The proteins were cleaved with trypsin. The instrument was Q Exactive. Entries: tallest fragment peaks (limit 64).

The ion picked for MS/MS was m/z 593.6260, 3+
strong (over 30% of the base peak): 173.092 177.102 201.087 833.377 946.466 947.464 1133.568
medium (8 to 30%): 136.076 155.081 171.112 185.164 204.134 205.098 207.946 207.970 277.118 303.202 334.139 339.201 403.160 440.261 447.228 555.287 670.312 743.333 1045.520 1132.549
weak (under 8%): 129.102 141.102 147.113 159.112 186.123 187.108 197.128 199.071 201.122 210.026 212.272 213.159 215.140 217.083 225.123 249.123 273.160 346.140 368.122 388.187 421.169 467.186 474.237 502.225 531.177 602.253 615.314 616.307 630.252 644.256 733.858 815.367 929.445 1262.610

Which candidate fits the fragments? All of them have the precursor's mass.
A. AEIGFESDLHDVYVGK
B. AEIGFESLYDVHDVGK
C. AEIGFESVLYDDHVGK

Answer: C
The counts of b and y ions that match are 6 for A, 7 for B and 10 for C.

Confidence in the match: confident
Peak identities: 173.09 [a2], 201.09 [b2], 833.38 [y7], 946.47 [y8], 177.10 [internal GF-CO], 670.31 [y6], 205.10 [internal GF], 204.13 [y2], 555.29 [y5], 277.12 [internal FE], 136.08 [imm. Y], 440.26 [y4], 334.14 [internal GFE], 303.20 [y3], 1045.52 [y9], 171.11 [internal IG], 185.16 [internal VL-CO], 421.17 [internal GFES], 129.10 [y1-H2O], 249.12 [internal FE-CO], 467.19 [internal DDHV], 368.12 [internal DDH], 199.07 [internal ES-H2O], 147.11 [y1], 815.37 [y7-H2O], 217.08 [internal ES], 213.16 [internal VL], 187.11 [y2-NH3], 186.12 [y2-H2O]